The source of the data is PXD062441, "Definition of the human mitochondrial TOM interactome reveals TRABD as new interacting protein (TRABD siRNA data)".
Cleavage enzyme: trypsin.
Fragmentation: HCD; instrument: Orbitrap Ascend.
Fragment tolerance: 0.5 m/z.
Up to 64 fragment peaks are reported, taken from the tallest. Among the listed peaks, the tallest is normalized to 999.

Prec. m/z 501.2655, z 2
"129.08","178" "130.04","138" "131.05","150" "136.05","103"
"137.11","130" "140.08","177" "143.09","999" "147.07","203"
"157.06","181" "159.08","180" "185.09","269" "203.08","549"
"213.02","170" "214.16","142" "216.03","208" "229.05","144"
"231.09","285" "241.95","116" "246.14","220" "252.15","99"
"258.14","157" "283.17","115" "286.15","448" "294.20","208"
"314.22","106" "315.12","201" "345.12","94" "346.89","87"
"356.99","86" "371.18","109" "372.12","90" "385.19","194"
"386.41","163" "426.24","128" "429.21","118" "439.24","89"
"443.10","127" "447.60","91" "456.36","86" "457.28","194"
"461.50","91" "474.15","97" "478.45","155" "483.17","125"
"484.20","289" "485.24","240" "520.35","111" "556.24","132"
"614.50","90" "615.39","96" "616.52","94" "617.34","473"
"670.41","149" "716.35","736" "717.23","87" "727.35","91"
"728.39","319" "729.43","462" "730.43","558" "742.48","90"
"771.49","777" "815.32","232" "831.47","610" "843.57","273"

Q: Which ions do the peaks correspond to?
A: y1-H2O 129.08, a1 143.09, y1 147.07, y2 246.14, a2 258.14, b2 286.15, b3 385.19, y4-NH3 429.21, b5 556.24, y6 617.34, y7 716.35, y7 13C 717.23, y8 831.47

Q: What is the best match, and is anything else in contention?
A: [+57.0215]-LDVGNAEVK [90%]

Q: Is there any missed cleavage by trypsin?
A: Zero.